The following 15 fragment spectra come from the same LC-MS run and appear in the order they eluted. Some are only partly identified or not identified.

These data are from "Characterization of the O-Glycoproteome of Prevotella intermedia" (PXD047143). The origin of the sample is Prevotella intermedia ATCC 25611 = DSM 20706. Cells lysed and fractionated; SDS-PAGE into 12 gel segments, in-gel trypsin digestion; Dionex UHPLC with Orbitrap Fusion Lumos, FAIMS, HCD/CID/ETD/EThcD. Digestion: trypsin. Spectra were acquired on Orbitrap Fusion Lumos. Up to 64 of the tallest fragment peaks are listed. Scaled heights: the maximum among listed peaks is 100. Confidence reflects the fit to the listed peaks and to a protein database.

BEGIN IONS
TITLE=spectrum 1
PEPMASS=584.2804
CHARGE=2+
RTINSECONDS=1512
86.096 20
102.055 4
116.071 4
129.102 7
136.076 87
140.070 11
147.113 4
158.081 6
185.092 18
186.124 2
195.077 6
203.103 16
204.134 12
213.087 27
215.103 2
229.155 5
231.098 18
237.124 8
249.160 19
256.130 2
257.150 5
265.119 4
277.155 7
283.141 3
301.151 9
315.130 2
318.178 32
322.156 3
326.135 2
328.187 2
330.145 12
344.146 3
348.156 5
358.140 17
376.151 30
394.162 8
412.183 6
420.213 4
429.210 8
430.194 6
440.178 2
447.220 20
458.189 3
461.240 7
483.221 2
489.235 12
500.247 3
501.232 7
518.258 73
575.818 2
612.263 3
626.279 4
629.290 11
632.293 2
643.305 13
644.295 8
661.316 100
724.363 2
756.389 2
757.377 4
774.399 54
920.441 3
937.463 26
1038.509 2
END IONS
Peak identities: 147.113 is y1 +K | 204.134 is y2 +G | 318.178 is y3 +N | 447.220 is y4 +E | 518.258 is y5 +A | 661.316 is y6 +E[Methyl] | 774.399 is y7 +L | 937.463 is y8 +Y | 1038.509 is y9 +T | 231.098 is b2 +ET | 394.162 is b3 +Y | 129.102 is y1-H2O | 186.124 is y2-H2O | 301.151 is y3-NH3 | 429.210 is y4-H2O | 430.194 is y4-NH3 | 500.247 is y5-H2O | 501.232 is y5-NH3 | 643.305 is y6-H2O | 644.295 is y6-NH3 | 322.156 is y6-H2O^2+ | 756.389 is y7-H2O | 757.377 is y7-NH3 | 920.441 is y8-NH3 | 213.087 is b2-H2O | 376.151 is b3-H2O | 489.235 is b4-H2O | 632.293 is b5-H2O | 102.055 is a1 | 203.103 is a2 | 215.103 is internal E[Methyl]A | 229.155 is internal LE[Methyl]-CO | 237.124 is internal TY-CO | 249.160 is internal YL-CO | 257.150 is internal LE[Methyl] | 265.119 is internal TY | 277.155 is internal YL | 315.130 is internal AEN | 326.135 is internal E[Methyl]AE-H2O | 328.187 is internal LE[Methyl]A | 344.146 is internal E[Methyl]AE | 420.213 is internal YLE[Methyl] | 458.189 is internal E[Methyl]AEN | 86.096 is imm. L/I | 136.076 is imm. Y
ID: ETYLE[Methyl]AENGK
ID confidence: 0.90
Cleavages seen: 9 of 9

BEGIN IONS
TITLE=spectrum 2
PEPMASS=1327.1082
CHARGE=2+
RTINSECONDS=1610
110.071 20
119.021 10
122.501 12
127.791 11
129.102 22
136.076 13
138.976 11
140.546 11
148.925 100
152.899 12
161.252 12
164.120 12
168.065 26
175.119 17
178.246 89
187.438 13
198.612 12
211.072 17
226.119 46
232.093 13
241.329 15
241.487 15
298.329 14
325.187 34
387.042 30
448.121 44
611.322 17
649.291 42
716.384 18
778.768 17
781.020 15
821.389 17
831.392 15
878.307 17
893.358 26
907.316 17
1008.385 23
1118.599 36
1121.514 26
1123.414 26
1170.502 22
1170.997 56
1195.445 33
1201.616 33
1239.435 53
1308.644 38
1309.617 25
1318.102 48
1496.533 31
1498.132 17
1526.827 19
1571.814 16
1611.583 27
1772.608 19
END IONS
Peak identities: 175.119 is y1 +R | 649.291 is y6 | 893.358 is y8 +ED | 1008.385 is y9 +D | 1123.414 is y10 +D | 1496.533 is y14 | 1170.502 is y21^2+ | 1318.102 is parent-NH3^2+ | 136.076 is imm. Y | 1170.997 is y21^2+ 13C
ID: AKLPQVIYKDNSGDDDEDSGNSER at M+1
ID confidence: 0.90
Cleavages seen: 7 of 23

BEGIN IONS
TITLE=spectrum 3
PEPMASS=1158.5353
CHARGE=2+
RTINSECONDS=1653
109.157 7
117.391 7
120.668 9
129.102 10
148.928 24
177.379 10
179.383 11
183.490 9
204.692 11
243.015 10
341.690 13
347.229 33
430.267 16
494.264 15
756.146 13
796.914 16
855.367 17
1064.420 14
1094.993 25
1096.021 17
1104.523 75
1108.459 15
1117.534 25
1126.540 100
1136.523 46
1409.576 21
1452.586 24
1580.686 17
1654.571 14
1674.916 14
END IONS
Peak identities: 347.229 is y3 +SLK | 494.264 is y4 +M[Oxidation] | 1108.459 is b9 | 1452.586 is b12 +TNE | 1580.686 is b13 +K | 855.367 is b14^2+ +E | 129.102 is y1-H2O | 430.267 is y4-CH4SO | 1126.540 is parent-CH4SO^2+
ID: [Delta:H(2)C(2)]-TNSESDREYTNEKELM[Oxidation]SLK
ID confidence: 0.25

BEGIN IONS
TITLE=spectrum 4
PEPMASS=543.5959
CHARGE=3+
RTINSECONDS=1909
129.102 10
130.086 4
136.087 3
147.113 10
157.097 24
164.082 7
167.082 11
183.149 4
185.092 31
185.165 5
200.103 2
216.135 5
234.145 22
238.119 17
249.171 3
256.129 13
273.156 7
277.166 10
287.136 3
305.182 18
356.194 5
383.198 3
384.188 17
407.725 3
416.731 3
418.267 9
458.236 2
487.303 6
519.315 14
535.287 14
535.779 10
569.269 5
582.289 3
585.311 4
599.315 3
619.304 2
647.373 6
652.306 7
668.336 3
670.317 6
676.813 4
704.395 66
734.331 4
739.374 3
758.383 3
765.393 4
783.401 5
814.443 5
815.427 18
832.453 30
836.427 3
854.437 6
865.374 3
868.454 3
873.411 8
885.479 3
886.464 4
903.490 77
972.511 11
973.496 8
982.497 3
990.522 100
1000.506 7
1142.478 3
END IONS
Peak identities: 147.113 is y1 +K | 619.304 is y5 | 734.331 is y6 +D | 865.374 is y7 +M | 1142.478 is y9 +YN | 676.813 is y11^2+ +PI | 164.082 is b1 +[Delta:H(2)C(2)]-H | 277.166 is b2 +L | 487.303 is b4 +PI | 129.102 is y1-H2O | 130.086 is y1-NH3 | 136.087 is a1 | 249.171 is a2
ID: [Delta:H(2)C(2)]-HLPIYNMDKDNDK
ID confidence: 0.40

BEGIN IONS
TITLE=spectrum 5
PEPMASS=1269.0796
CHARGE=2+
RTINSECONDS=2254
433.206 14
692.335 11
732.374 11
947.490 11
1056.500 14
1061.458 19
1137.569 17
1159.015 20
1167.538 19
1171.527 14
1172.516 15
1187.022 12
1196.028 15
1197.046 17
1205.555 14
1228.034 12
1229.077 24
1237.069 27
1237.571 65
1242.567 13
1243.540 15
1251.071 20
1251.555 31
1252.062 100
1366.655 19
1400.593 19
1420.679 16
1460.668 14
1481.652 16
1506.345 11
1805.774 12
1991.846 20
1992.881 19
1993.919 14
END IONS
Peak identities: 433.206 is y4 | 732.374 is y6 +WI | 1137.569 is y9 +NKY | 1366.655 is y11 +ND | 1481.652 is y12 +D | 1993.919 is y17 | 1056.500 is b11 | 1171.527 is b12 +D | 1400.593 is b14 +ND | 1805.774 is b17 +NKY | 1991.846 is b18 +W | 1167.538 is b21^2+ +ITQ | 1196.028 is b22^2+ +G | 1159.015 is b21-NH3^2+ | 1187.022 is b22-H2O^2+
ID: VGANDSPTSQVDNDNKYWITQGQ
ID confidence: 0.90
Cleavages seen: 9 of 22
Protein: Cell envelope biogenesis protein OmpA (CLI71_03595, A0A2A6EGI4)
Organism: Prevotella intermedia
Cleavage: one end was not made by the enzyme

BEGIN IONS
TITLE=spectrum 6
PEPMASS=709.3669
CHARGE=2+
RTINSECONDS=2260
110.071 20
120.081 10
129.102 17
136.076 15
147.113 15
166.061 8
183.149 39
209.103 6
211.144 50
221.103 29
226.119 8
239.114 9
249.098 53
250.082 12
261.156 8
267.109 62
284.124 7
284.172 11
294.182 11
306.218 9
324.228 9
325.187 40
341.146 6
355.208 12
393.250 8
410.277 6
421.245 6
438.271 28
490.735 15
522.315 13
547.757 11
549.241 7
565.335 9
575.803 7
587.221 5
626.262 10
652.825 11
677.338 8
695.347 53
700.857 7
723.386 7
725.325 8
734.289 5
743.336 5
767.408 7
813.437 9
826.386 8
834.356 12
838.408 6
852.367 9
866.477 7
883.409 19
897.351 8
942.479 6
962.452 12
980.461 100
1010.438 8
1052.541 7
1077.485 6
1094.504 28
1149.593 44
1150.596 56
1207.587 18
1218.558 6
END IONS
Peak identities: 147.113 is y1 +K | 284.172 is y2 +H | 355.208 is y3 +A | 695.347 is y6 +PQD | 826.386 is y7 +M | 883.409 is y8 +G | 980.461 is y9 +P | 490.735 is y9^2+ | 1094.504 is y10 +N | 547.757 is y10^2+ | 1207.587 is y11 +I | 652.825 is y12^2+ +P | 211.144 is b2 +LP | 324.228 is b3 +I | 438.271 is b4 +N | 723.386 is b7 +PGM | 129.102 is y1-H2O | 677.338 is y6-H2O | 962.452 is y9-H2O | 1077.485 is y10-NH3 | 306.218 is b3-H2O | 421.245 is b4-NH3 | 183.149 is a2 | 410.277 is a4 | 700.857 is parent-NH3^2+ | 209.103 is internal AH | 226.119 is internal PQ | 325.187 is internal PIN | 341.146 is internal PQD | 549.241 is internal PQDAH | 626.262 is internal PGMPQD | 110.071 is imm. H
ID: LPINPGMPQDAHK
ID confidence: 0.99
Cleavages seen: 10 of 12
Cleavage: one end was not made by the enzyme

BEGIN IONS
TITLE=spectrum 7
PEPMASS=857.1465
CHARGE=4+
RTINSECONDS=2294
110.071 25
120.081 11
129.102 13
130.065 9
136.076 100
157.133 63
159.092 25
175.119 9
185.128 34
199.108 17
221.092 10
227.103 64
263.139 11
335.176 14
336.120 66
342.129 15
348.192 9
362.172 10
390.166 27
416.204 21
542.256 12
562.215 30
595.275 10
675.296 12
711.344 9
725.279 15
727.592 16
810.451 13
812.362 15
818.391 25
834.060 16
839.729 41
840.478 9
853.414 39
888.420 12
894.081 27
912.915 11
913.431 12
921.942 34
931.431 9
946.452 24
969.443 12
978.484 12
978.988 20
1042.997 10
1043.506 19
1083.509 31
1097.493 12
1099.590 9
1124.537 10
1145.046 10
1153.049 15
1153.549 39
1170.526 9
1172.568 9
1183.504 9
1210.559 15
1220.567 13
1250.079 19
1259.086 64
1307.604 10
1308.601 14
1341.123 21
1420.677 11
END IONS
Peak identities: 175.119 is y1 +R | 818.391 is y7 | 946.452 is y8 +Q | 1083.509 is y9 +H | 542.256 is y9^2+ | 1220.567 is y10 +H | 1307.604 is y11 +S | 1420.677 is y12 +I | 853.414 is y15^2+ +GID | 921.942 is y16^2+ +H | 978.484 is y17^2+ +I | 1042.997 is y18^2+ +E | 1124.537 is y19^2+ +Y | 1153.049 is y20^2+ +G | 1210.559 is y21^2+ +D | 1259.086 is y22^2+ +P | 839.729 is y22^3+ | 894.081 is y23^3+ +Y | 969.443 is y25^3+ +PE | 185.128 is b2 +AI | 348.192 is b3 +Y | 416.204 is y3-H2O | 913.431 is y16-NH3^2+ | 1250.079 is y22-H2O^2+ | 157.133 is a2 | 199.108 is internal PE-CO | 221.092 is internal YG | 227.103 is internal PE | 336.120 is internal YGD | 342.129 is internal DPE | 390.166 is internal PEY | 562.215 is internal PDGYE | 675.296 is internal PDGYEI | 110.071 is imm. H | 136.076 is imm. Y | 159.092 is imm. W | 978.988 is y17^2+ 13C | 1043.506 is y18^2+ 13C | 1153.549 is y20^2+ 13C | 1308.601 is y11 13C
ID: AIYGDPEYPDGYEIHGIDISHHQGNVNW[Oxidation]GR
ID confidence: 0.70

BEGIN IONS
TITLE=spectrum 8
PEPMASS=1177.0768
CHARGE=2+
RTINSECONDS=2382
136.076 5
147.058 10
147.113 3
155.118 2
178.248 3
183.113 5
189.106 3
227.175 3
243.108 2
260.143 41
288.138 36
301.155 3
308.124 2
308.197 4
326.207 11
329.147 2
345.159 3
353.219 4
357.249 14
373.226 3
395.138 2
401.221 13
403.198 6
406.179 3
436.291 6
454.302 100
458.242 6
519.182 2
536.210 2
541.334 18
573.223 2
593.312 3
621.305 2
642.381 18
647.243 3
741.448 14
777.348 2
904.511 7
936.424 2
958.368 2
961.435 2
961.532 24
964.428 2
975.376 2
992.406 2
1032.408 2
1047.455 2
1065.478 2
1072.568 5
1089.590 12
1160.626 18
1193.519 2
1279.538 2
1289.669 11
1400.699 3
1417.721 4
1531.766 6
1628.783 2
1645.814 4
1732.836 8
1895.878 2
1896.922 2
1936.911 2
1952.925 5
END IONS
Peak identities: 147.113 is y1 +K | 357.249 is y3 +PL | 454.302 is y4 +P | 541.334 is y5 +S | 642.381 is y6 +T | 741.448 is y7 +V | 904.511 is y8 +Y | 961.532 is y9 +G | 1089.590 is y10 +Q | 1160.626 is y11 +A | 1289.669 is y12 +E | 1417.721 is y13 +Q | 1531.766 is y14 +N | 1645.814 is y15 +N | 1732.836 is y16 +S | 1952.925 is y18 +GY | 288.138 is b2 +C[Propionamide]L | 401.221 is b3 +I | 458.242 is b4 +G | 621.305 is b5 +Y | 936.424 is b8 +SNN | 1193.519 is b10 +QE | 436.291 is y4-H2O | 1072.568 is y10-NH3 | 1400.699 is y13-NH3 | 1628.783 is y15-NH3 | 1047.455 is b9-NH3 | 147.058 is a1 | 260.143 is a2 | 373.226 is a3 | 593.312 is a5 | 227.175 is internal LI | 243.108 is internal NQ | 308.124 is internal GYS | 308.197 is internal PPL | 329.147 is internal QEA | 136.076 is imm. Y
ID: C[Propionamide]LIGYSNNQEAQGYVTSPPLK
ID confidence: 0.75

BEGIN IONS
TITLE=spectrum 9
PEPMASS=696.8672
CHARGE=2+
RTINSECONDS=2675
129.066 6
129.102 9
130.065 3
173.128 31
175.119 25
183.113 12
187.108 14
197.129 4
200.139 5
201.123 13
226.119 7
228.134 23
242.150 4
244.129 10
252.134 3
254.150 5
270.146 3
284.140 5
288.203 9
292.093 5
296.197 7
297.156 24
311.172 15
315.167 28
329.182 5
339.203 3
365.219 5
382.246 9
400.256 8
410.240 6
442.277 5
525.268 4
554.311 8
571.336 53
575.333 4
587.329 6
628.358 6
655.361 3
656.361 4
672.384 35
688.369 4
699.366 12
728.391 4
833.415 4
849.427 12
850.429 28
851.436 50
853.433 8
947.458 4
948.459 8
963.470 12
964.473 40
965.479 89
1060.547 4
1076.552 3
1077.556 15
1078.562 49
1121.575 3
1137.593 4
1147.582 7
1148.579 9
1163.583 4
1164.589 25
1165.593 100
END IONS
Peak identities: no ion series assigned
ID: no reliable match

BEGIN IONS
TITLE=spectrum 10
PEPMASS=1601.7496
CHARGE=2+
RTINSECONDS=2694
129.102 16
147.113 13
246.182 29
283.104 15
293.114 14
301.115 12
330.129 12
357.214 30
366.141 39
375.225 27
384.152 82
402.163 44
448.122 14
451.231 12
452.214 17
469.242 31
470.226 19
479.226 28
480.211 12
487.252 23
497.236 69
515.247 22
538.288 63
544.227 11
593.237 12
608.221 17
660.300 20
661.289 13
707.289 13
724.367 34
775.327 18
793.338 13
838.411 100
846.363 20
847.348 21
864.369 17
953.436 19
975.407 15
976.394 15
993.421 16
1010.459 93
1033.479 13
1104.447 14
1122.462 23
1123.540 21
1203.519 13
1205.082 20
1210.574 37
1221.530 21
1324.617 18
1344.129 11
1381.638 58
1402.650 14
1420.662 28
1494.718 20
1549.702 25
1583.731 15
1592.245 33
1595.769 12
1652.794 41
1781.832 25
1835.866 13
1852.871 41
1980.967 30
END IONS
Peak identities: 147.113 is y1 +K | 246.182 is y2 +V | 375.225 is y3 +E | 538.288 is y4 +Y | 724.367 is y5 +W | 838.411 is y6 +N | 953.436 is y7 +D | 1010.459 is y8 +G | 1123.540 is y9 +I | 1210.574 is y10 +S | 1324.617 is y11 +N | 1381.638 is y12 +G | 1494.718 is y13 +L | 1595.769 is y14 +T | 1652.794 is y15 +G | 1781.832 is y16 +E | 1852.871 is y17 +A | 1980.967 is y18 +K | 1205.082 is y22^2+ | 1344.129 is y24^2+ +YD | 301.115 is b3 +EGN | 402.163 is b4 +T | 515.247 is b5 +I | 793.338 is b7 +YD | 864.369 is b8 +A | 993.421 is b9 +E | 1122.462 is b10 +E | 1221.530 is b11 +V | 1420.662 is b13 +KA | 1549.702 is b14 +E | 129.102 is y1-H2O | 357.214 is y3-H2O | 283.104 is b3-H2O | 384.152 is b4-H2O | 497.236 is b5-H2O | 660.300 is b6-H2O | 661.289 is b6-NH3 | 775.327 is b7-H2O | 846.363 is b8-H2O | 847.348 is b8-NH3 | 975.407 is b9-H2O | 976.394 is b9-NH3 | 1104.447 is b10-H2O | 1203.519 is b11-H2O | 1402.650 is b13-H2O | 487.252 is a5 | 1592.245 is parent-H2O^2+ | 293.114 is internal YE | 330.129 is internal AEE | 593.237 is internal NWYE
ID: EGNTIYDAEEVKAEGTLGNSIGDNWYEVK at M+1
ID confidence: 0.99
Cleavages seen: 25 of 28
Protein: Uncharacterized protein (PI172_0346, A0AAD1F6D8)
Organism: Prevotella intermedia

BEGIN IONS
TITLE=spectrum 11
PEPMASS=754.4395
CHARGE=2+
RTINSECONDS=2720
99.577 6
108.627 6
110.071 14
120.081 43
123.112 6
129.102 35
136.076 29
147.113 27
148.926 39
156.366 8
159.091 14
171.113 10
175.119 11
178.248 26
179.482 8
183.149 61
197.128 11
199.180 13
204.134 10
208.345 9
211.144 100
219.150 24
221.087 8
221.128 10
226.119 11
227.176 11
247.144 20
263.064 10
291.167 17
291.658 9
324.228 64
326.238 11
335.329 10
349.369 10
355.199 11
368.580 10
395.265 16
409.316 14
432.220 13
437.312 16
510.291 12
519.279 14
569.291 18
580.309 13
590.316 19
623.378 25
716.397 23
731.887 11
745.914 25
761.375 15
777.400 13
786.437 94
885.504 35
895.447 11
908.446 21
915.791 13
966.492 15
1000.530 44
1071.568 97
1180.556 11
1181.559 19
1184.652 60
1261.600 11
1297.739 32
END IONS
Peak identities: 147.113 is y1 +K | 519.279 is y5 | 590.316 is y6 +A | 786.437 is y8 +PV | 885.504 is y9 +V | 1000.530 is y10 +D | 1071.568 is y11 +A | 1184.652 is y12 +I | 1297.739 is y13 +I | 211.144 is b2 +LP | 324.228 is b3 +I | 437.312 is b4 +I | 623.378 is b6 +AD | 129.102 is y1-H2O | 183.149 is a2 | 409.316 is a4 | 171.113 is internal VA | 197.128 is internal VP | 199.180 is internal II-CO | 227.176 is internal II | 355.199 is internal PVAS | 395.265 is internal PIIA | 510.291 is internal PIIAD | 569.291 is internal PVASE[Methyl]A
ID: LPIIADVPVASE[Methyl]AAK
ID confidence: 0.85
Cleavages seen: 9 of 14

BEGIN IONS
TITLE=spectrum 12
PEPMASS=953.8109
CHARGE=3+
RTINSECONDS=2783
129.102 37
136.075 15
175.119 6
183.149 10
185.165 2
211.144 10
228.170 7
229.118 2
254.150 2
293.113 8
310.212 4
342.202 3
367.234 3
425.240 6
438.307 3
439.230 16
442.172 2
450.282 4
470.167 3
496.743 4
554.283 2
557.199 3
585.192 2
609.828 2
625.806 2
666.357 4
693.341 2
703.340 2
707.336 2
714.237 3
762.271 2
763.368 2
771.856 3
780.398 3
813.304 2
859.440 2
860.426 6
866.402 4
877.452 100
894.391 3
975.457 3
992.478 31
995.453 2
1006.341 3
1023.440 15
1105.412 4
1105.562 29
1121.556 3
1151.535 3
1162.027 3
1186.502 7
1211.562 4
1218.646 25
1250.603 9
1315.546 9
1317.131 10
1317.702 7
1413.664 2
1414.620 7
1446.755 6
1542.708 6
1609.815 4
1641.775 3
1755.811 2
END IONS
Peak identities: 175.119 is y1 +R | 450.282 is y3 +FK | 666.357 is y5 +SE | 780.398 is y6 +N | 877.452 is y7 +P | 439.230 is y7^2+ | 992.478 is y8 +D | 496.743 is y8^2+ | 1105.562 is y9 +L | 1218.646 is y10 +L | 609.828 is y10^2+ | 1446.755 is y12 +EV | 1609.815 is y13 +Y | 1162.027 is y19^2+ | 1211.562 is y20^2+ +V | 228.170 is b2 +VK | 438.307 is b4 +PL | 1121.556 is b10 | 1250.603 is b11 +E | 625.806 is b11^2+ | 1413.664 is b12 +Y | 707.336 is b12^2+ | 1542.708 is b13 +E | 771.856 is b13^2+ | 1641.775 is b14 +V | 763.368 is y6-NH3 | 859.440 is y7-H2O | 860.426 is y7-NH3 | 975.457 is y8-NH3 | 211.144 is b2-NH3 | 229.118 is internal EV | 293.113 is internal EY | 310.212 is internal PLV | 342.202 is internal EVL | 425.240 is internal PLVD | 470.167 is internal EN[Ammonia-loss]GW | 554.283 is internal PLVDE | 703.340 is internal PNSEFK | 136.075 is imm. Y
ID: VKPLVDEN[Ammonia-loss]GWEYEVLLDPNSEFKR
ID confidence: 0.70

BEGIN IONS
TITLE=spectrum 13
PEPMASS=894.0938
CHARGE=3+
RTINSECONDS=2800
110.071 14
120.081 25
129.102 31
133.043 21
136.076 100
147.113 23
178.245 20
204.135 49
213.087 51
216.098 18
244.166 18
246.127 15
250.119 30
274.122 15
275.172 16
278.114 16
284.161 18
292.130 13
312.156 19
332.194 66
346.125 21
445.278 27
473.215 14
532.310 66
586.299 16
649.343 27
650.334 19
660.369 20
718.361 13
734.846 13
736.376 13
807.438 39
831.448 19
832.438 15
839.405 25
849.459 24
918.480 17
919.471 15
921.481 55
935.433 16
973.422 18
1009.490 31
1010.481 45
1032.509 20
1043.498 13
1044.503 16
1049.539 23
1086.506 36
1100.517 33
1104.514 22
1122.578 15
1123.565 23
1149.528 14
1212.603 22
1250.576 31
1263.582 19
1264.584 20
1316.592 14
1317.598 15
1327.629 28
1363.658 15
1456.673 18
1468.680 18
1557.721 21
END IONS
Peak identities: no ion series assigned
ID: unidentified

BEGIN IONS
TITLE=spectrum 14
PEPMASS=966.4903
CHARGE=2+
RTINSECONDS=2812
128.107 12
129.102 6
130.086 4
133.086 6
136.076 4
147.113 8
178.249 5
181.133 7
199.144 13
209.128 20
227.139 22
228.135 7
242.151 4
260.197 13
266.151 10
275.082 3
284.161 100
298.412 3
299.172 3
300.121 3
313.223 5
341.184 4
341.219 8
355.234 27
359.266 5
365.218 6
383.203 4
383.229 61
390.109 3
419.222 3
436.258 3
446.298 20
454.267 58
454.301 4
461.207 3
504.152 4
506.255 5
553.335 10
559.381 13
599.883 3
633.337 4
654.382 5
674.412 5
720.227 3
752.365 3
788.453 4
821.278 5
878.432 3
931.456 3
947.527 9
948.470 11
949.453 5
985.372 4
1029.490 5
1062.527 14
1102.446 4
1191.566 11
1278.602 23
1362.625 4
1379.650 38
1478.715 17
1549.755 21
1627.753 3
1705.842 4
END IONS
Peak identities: 147.113 is y1 +K | 260.197 is y2 +I | 359.266 is y3 +V | 446.298 is y4 +S | 559.381 is y5 +L | 674.412 is y6 +D | 788.453 is y7 +N | 1062.527 is y9 +NC[Carbamidomethyl] | 1191.566 is y10 +E | 1278.602 is y11 +S | 1379.650 is y12 +T | 1478.715 is y13 +V | 1549.755 is y14 +A | 1705.842 is y16 +GV | 227.139 is b2 +[Acetyl]-IA | 284.161 is b3 +G | 383.229 is b4 +V | 454.267 is b5 +A | 553.335 is b6 +V | 654.382 is b7 +T | 129.102 is y1-H2O | 130.086 is y1-NH3 | 931.456 is y8-NH3 | 1362.625 is y12-NH3 | 209.128 is b2-H2O | 266.151 is b3-H2O | 365.218 is b4-H2O | 436.258 is b5-H2O | 128.107 is a1 | 199.144 is a2 | 355.234 is a4 | 228.135 is internal AGV | 275.082 is internal NC[Carbamidomethyl] | 299.172 is internal AGVA | 390.109 is internal C[Carbamidomethyl]ND | 504.152 is internal NC[Carbamidomethyl]ND
ID: [Acetyl]-IAGVAVTSENC[Carbamidomethyl]NDLSVIK
ID confidence: 0.85
Cleavages seen: 15 of 17

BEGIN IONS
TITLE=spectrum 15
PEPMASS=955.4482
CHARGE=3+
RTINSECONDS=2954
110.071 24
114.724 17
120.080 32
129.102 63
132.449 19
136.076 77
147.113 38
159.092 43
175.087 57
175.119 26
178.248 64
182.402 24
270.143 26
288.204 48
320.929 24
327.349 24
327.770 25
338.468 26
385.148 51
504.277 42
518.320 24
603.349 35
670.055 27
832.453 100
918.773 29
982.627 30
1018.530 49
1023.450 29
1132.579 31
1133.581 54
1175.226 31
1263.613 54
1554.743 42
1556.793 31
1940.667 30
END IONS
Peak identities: 175.119 is y1 +R | 288.204 is y2 +L | 504.277 is y4 +SE | 603.349 is y5 +V | 832.453 is y7 +TQ | 1018.530 is y8 +W | 1132.579 is y9 +N | 1263.613 is y10 +M | 1554.743 is y12 +YQ | 385.148 is b3-H2O | 136.076 is imm. Y | 159.092 is imm. W | 1133.581 is y9 13C
ID: EAW[Oxidation]VNTYWDKYQMNWTQVSELR at M+1
ID confidence: 0.85
Cleavages seen: 9 of 21